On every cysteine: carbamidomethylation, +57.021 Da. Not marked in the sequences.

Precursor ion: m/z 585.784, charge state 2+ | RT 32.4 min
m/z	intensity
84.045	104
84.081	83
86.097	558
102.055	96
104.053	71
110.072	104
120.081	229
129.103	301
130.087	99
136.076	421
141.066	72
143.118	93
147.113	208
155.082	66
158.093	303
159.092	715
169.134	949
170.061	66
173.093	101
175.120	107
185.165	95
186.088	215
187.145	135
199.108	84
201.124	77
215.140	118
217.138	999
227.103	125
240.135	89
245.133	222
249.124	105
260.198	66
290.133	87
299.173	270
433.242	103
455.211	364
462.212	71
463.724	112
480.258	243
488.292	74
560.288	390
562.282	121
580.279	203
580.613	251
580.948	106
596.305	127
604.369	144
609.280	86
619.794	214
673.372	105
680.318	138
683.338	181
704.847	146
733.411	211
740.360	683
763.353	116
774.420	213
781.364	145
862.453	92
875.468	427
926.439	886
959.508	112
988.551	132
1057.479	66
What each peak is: {"y_1": 147.113, "y_4": 433.242, "y_5": 596.305, "y_6": 683.338, "y_7": 740.360, "y_8": 926.439, "y_8(2+)": 463.724, "y_9": 1057.479, "b_2": 245.133, "y_1-18": 129.103, "y_1-17": 130.087, "y_8-17(2+)": 455.211, "a_2": 217.138, "imm. Q-17": 84.045, "imm. K-17": 84.081, "imm. L/I": 86.097, "imm. M": 104.053, "imm. Y": 136.076, "imm. W": 159.092}
Proposed sequence: LMWGSYGTQK
Est. probability: 99%
Calculated mass: 1169.5539 Da
Matched intensity: 46%
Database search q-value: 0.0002
Residues the ladder does not order: G7-Q9

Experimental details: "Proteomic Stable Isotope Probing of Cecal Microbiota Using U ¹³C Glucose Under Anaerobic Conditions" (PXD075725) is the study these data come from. Experimental condition: organism: mouse cecal microbiota; treatment: 100% U-13C glucose labelling; medium: deoxygenated M9 medium with 0.3 g/L sodium thioglycolate; setting: anaerobic incubation. Proteolysis: trypsin. Instrument and fragmentation method: Orbitrap Fusion Lumos, HCD.